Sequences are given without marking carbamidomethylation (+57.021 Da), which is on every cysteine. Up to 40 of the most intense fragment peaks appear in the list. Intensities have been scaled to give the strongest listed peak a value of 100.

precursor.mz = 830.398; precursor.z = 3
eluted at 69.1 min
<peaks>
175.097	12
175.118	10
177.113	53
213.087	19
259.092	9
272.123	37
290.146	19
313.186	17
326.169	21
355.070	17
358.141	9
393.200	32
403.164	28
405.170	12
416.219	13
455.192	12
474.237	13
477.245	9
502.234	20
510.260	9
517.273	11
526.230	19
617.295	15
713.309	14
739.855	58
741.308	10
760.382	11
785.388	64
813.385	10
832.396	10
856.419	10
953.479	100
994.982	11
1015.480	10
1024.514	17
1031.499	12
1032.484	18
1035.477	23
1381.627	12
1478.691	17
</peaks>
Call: AAEMVPDLPSPPMEAPAPASNPSGR - almost certain, 99%
PTMs: none
Theoretical neutral mass: 2488.1726 Da
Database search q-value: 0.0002
Protein match: TOM1-like protein 2 (TOM1L2, Q6ZVM7)
Residues: 470-494
Species: Homo sapiens
Neutral mass: 2488.172 Da
Order taken from the database: A1-E3, P6-S10, P12-E14, P18-A19, S20-N21, P22-G24
Identified fragments: 953.479 (y10); 785.388 (y8); 739.855 (y15++); 272.123 (b3); 393.200 (y8++); 403.164 (b4); 326.169 (PDL internal); 502.234 (b5); 213.087 (PD internal); 526.230 (PPMEA internal); 1024.514 (y11); 1478.691 (y15); 617.295 (y6); 416.219 (y4); 474.237 (a5); 1381.627 (y14); 455.192 (PPME internal); 856.419 (y9); 175.118 (y1); 358.141 (PME internal); 477.245 (y10++)

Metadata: Sample origin: Homo sapiens. Digestion protease: trypsin. Instrument and fragmentation method: Q Exactive HF, HCD.